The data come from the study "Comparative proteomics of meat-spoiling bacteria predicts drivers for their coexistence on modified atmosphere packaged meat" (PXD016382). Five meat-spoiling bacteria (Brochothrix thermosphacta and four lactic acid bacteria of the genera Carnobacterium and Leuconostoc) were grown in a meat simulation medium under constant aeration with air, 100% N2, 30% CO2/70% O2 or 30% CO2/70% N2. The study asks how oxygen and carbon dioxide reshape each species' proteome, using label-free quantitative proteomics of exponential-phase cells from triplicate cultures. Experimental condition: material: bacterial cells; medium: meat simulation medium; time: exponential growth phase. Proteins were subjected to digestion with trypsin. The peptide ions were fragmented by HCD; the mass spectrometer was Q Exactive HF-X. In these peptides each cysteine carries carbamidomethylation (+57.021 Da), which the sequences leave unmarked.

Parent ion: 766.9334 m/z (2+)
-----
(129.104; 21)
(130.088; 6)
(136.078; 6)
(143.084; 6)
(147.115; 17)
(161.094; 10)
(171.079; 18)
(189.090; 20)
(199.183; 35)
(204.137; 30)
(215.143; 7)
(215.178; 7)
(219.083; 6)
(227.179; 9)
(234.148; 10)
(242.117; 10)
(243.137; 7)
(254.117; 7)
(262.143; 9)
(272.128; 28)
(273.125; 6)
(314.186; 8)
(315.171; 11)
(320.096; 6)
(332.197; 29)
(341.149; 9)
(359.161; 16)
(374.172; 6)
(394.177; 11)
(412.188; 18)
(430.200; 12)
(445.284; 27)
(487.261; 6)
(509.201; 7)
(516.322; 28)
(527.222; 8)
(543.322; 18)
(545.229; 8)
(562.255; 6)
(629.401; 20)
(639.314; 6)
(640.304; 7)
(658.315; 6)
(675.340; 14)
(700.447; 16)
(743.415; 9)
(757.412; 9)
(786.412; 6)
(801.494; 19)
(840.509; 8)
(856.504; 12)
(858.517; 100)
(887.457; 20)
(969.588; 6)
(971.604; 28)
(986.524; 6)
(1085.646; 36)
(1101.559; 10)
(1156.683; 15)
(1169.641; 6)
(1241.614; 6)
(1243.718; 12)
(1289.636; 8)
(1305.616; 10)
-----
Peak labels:
mz,ion
129.104,y1-H2O
130.088,y1-NH3
147.115,y1
161.094,a2
171.079,b2-H2O
189.090,b2
204.137,y2
262.143,a3
272.128,b3-H2O
273.125,internal-SAN
314.186,y3-H2O
315.171,y3-NH3
332.197,y3
359.161,b4-H2O
374.172,internal-TSAN
430.200,b5-H2O
445.284,y4
516.322,y5
543.322,y11(2+)
545.229,b6-NH3
562.255,b6
629.401,y6
658.315,b7-NH3
675.340,b7
700.447,y7
801.494,y8
840.509,y9-H2O
858.517,y9
971.604,y10
1085.646,y11
1156.683,y12
1243.718,y13
Top candidate: STTSANLGTALALQGK (90%)
Error: +20.6 ppm | Explained intensity: 67% | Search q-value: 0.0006 | Precursor neutral mass: 1531.852 Da
Apparently also in the isolation window: IIGM(+15.99)DVTDQPALDK (2+, m/z 766.40): b2 227.179, y7 786.412, y8 887.457, y9 986.524, y10 1101.559, y12 1305.616